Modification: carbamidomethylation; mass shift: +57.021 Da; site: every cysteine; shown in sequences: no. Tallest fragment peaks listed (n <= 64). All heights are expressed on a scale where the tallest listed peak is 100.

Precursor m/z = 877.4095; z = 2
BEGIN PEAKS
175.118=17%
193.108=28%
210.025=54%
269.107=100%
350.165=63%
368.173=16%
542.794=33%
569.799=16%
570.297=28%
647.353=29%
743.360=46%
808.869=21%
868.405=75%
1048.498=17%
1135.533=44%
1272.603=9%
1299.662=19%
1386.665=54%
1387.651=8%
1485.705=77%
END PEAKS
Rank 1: HMVGGHSAGASDEMVLR [99%]
Mods: none
Molecular formula: C71H116N24O24S2
Mass error: +0.5 ppm
Protein: L-threonine dehydratase (ilvA-II, Q88CN1)
Protein's organism: Pseudomonas putida
Neutral mass: 1752.804 Da
Order not shown by the fragments: A8-D12, E13-L16
Fragment assignments: 175.118 is y1, 269.107 is b2, 350.165 is b3-18, 368.173 is b3, 647.353 is y5, 743.360 is y15^2+, 808.869 is y16^2+, 868.405 is prec-18^2+, 1048.498 is y10, 1135.533 is y11, 1272.603 is y12, 1386.665 is y14, 1485.705 is y15

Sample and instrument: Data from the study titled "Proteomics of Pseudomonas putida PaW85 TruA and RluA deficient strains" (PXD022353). The sample derives from Pseudomonas putida KT2440. Conditions of this sample: strain: PaW85 (KT2440 isogenic); material: whole cells; genotype: truA deletion; medium: M9 glucose + casamino acids; time: mid-log phase. The digestion used trypsin. Instrument = LTQ Orbitrap XL.